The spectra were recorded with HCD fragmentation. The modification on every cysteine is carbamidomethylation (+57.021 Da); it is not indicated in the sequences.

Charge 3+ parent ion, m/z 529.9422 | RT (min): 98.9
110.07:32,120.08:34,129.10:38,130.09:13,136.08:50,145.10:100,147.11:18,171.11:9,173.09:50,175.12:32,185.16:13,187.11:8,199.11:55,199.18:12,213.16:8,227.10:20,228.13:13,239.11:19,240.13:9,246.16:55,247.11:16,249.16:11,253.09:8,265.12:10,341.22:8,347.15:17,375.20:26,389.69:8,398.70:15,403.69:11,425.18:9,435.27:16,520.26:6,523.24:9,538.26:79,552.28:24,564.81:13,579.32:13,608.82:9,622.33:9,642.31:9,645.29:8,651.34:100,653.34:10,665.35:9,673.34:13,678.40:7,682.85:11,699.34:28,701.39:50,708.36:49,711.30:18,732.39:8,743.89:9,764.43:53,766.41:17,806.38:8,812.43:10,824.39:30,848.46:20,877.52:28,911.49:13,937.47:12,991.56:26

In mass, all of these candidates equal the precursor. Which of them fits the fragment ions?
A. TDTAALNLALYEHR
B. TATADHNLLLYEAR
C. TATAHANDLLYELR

Select B (TATADHNLLLYEAR). Matches among the b and y ions: 3 for A, 16 for B and 5 for C.

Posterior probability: 0.99
Fragment assignments:
- 145.10: a2
- 651.34: y5
- 538.26: y4
- 246.16: y2
- 764.43: y6
- 173.09: b2
- 136.08: immonium Y
- 708.36: y12++
- 110.07: immonium H
- 175.12: y1
- 824.39: b8
- 877.52: y7
- 375.20: y3
- 991.56: y8
- 711.30: b7
- 347.15: b7-H2O++
- 564.81: y9++
- 228.13: int(NL)
- 937.47: b9
- 403.69: b8-H2O++
- 425.18: int(TADH)
- 622.33: y10++
- 743.89: y13++
- 806.38: b8-H2O
- 341.22: int(NLL)
- 253.09: int(DH)